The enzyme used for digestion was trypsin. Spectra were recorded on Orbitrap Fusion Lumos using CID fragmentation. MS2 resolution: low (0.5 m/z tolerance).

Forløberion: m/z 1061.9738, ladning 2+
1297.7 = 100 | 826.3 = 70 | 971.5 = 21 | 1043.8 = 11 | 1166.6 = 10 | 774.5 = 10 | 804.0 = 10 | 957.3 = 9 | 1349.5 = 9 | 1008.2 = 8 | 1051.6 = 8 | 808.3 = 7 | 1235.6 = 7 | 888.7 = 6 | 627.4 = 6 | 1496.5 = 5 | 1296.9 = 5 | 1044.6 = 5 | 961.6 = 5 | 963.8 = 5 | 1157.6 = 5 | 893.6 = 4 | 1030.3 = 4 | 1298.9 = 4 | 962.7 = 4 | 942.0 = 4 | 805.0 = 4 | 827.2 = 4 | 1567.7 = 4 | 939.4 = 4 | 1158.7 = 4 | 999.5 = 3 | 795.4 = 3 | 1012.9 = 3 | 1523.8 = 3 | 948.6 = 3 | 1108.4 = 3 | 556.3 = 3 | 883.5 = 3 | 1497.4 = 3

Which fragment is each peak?
826.3 is y7 | 957.3 is y8 +M | 1235.6 is y10 +YD | 1349.5 is y11 +N | 1496.5 is y12 +F | 1567.7 is y13 +A | 556.3 is b3 +[TMT6plex]-VNI | 627.4 is b4 +A | 774.5 is b5 +F | 888.7 is b6 +N | 1051.6 is b7 +Y | 1166.6 is b8 +D | 1297.7 is b9 +M | 1523.8 is b11 +PE | 808.3 is y7-H2O | 939.4 is y8-H2O | 827.2 is y7 isotope | 1298.9 is b9 isotope | 1497.4 is y12 isotope

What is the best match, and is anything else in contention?
* [TMT6plex]-VNIAFNYDMPEDSDTY [99%]

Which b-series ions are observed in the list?
b3, b4, b5, b6, b7, b8, b9 and b11.

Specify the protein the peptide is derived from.
Spliceosome RNA helicase Ddx39b (Ddx39b, Q63413), residues 356 to 371 (shared; other genes: 1).